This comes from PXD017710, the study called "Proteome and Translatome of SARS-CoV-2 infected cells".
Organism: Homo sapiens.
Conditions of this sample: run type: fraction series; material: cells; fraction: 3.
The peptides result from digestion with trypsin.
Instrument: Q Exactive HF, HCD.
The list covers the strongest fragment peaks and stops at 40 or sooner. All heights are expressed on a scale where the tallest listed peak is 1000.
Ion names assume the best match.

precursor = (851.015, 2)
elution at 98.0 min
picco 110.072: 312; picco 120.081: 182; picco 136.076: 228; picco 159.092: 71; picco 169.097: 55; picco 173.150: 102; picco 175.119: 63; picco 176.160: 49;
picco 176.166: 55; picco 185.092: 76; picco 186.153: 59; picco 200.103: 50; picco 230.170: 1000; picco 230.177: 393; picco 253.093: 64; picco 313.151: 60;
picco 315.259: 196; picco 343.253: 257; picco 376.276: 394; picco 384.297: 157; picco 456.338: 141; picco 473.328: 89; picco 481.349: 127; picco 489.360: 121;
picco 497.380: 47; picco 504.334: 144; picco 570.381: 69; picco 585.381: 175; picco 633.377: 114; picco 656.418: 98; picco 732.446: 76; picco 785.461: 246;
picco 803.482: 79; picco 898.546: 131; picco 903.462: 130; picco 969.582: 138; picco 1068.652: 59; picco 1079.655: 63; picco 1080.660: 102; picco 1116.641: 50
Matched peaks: [(376.28, "y1"), (504.33, "y2"), (633.38, "y3"), (732.45, "y4"), (803.48, "y5"), (1116.64, "y8"), (343.25, "b1"), (456.34, "b2"), (585.38, "b3"), (656.42, "b4"), (785.46, "b5"), (898.55, "b6"), (969.58, "b7"), (1068.65, "b8"), (315.26, "a1"), (230.17, "whole tag")]
Assignment: [TMT6plex]-ILEAELAVEQK[TMT6plex] [99%]
Calculated monoisotopic mass: 1700.0126 Da
Explained intensity: 55%
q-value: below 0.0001
Species: Homo sapiens